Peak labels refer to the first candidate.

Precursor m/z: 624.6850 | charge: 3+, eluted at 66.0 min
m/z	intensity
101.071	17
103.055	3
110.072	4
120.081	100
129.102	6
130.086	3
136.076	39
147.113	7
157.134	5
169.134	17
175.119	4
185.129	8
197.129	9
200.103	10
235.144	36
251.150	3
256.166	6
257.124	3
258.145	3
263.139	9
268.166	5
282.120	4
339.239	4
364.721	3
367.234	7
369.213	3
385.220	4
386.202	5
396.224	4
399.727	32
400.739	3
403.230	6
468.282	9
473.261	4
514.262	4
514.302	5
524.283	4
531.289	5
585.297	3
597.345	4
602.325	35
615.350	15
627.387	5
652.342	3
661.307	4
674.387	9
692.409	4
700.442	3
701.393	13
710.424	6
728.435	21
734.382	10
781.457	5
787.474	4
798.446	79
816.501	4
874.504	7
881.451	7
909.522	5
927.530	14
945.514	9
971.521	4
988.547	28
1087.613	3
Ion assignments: 120.08 -> imm(F), 798.45 -> y7, 602.33 -> y5, 399.73 -> y7++, 728.44 -> b7, 169.13 -> int(PV-CO), 101.07 -> imm(Q), 615.35 -> b6, 927.53 -> b9, 701.39 -> y6, 200.10 -> int(AQ), 197.13 -> int(PV), 468.28 -> b5, 945.51 -> y8, 185.13 -> int(LA), 367.23 -> int(PLGV), 147.11 -> y1, 129.10 -> y1-H2O, 710.42 -> b7-H2O, 403.23 -> y3, 781.46 -> b8-H2O, 268.17 -> int(PLG), 514.30 -> int(PLGVF), 909.52 -> b9-H2O, 531.29 -> y4, 157.13 -> int(LA-CO), 627.39 -> int(PLGVFL), 386.20 -> y3-NH3, 597.35 -> b6-H2O, 396.22 -> int(PVAQ), 385.22 -> y3-H2O, 473.26 -> y8++, 524.28 -> int(PVAQQ), 514.26 -> y4-NH3, 369.21 -> b4, 652.34 -> int(PVAQQQ), 257.12 -> int(QQ), 585.30 -> y5-NH3, 130.09 -> y1-NH3, 258.15 -> y2-NH3, 700.44 -> a7
Best hit: TPLGVFLAQFPVAQQQK, secure
Mods: none
Calculated monoisotopic mass: 1871.0305 Da
Error: +1.4 ppm
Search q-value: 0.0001
Taxon: Mus musculus
Neutral mass: 1871.033 Da

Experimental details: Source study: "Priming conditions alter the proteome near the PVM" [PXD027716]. Sample origin: Mus musculus. Experimental condition: strain: T. gondii ME49 expressing GFP and luciferase; material: bone marrow-derived dendritic cells; treatment: Toxoplasma gondii infection; time: 2 h post-infection. Peptides were produced with trypsin as the protease. Recorded with HCD fragmentation (instrument: Q Exactive HF).